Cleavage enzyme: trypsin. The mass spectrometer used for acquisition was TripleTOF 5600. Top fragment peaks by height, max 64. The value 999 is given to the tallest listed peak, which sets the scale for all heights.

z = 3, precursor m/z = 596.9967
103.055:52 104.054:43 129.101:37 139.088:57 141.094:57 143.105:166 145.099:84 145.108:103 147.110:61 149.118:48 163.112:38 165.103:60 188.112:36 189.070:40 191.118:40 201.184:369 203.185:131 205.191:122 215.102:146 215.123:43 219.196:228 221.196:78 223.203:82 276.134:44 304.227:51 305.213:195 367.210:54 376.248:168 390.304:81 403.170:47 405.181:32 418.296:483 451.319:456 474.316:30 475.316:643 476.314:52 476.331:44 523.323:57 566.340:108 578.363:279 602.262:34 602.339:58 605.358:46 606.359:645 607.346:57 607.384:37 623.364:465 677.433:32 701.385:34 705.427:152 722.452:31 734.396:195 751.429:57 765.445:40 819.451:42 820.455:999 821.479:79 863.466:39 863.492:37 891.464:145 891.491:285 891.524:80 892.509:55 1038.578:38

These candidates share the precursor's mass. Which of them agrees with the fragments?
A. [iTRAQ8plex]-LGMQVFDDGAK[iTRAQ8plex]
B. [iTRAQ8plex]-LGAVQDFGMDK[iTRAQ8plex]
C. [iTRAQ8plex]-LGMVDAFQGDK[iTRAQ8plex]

C
Series b and y, matched ions: 4 for A, 4 for B and 10 for C.

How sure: 0.99
Fragment annotation:
* 820.455 = b5
* 606.359 = b3
* 475.316 = b2
* 418.296 = b1
* 623.364 = y3
* 451.319 = y1
* 891.491 = b6
* 578.363 = a3
* 305.213 = whole tag
* 734.396 = y4-NH3
* 705.427 = b4
* 215.102 = int(VD)
* 566.340 = y2
* 390.304 = a1
* 751.429 = y4
* 367.210 = y4-H2O 2+
* 605.358 = y3-H2O
* 276.134 = int(FQ)
* 104.054 = imm(M)
* 189.070 = int(GM)
* 863.492 = a6
* 677.433 = a4